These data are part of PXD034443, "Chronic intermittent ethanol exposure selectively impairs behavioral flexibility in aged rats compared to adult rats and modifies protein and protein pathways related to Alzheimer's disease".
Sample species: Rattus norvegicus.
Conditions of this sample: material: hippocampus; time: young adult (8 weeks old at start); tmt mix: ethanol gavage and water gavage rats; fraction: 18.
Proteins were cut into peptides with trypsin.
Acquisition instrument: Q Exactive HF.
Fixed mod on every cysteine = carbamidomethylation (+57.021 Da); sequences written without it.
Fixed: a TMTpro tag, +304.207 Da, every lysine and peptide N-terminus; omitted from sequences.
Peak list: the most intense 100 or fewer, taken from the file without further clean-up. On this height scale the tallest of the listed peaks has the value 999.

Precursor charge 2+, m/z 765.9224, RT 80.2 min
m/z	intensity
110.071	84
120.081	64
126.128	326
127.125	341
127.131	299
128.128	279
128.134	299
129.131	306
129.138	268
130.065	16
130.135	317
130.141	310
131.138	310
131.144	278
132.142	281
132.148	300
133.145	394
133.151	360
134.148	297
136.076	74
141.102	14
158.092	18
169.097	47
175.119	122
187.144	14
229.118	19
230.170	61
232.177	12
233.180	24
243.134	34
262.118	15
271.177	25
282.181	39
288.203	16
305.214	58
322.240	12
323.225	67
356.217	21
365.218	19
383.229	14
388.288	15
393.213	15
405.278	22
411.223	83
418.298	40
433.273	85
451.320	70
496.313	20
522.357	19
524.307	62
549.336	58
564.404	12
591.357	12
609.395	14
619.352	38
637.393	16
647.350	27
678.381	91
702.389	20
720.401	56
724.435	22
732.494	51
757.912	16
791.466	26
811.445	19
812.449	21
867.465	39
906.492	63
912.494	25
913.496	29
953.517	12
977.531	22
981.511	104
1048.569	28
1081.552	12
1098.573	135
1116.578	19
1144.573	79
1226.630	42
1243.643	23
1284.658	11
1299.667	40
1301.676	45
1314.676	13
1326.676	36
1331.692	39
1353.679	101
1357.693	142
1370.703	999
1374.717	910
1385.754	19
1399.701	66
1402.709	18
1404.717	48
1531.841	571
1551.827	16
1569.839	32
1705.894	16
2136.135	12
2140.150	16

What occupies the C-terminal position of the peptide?
R, that is, arginine.

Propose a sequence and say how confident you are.
QWTFNYVLR (0.99)

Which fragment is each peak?
175.119 -> y_1+ | 288.203 -> y_2+ | 811.445 -> y_6+ | 912.494 -> y_7+ | 1098.573 -> y_8+ | 433.273 -> b_1+ | 619.352 -> b_2+ | 720.401 -> b_3+ | 867.465 -> b_4+ | 981.511 -> b_5+ | 1144.573 -> b_6+ | 1243.643 -> b_7+ | 158.092 -> y_1-NH3+ | 271.177 -> y_2-NH3+ | 647.350 -> y_5-NH3+ | 1081.552 -> y_8-NH3+ | 702.389 -> b_3-H2O+ | 405.278 -> a_1+ | 591.357 -> a_2+ | 953.517 -> a_5+ | 1116.578 -> a_6+ | 120.081 -> immonium F | 136.076 -> immonium Y | 305.214 -> intact tag | 126.128 -> tag reporter | 127.125 -> tag reporter | 127.131 -> tag reporter | 128.128 -> tag reporter | 128.134 -> tag reporter | 129.131 -> tag reporter | 129.138 -> tag reporter | 130.135 -> tag reporter | 130.141 -> tag reporter | 131.138 -> tag reporter | 131.144 -> tag reporter | 132.142 -> tag reporter | 132.148 -> tag reporter | 133.145 -> tag reporter | 133.151 -> tag reporter | 134.148 -> tag reporter | 913.496 -> y_7+ iso1

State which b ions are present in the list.
b1, b2, b3, b4, b5, b6 and b7.

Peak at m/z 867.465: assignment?
m/z: 867.465 | Ion: b_4+ | Description: the first 4 residues (QWTF), charge 1+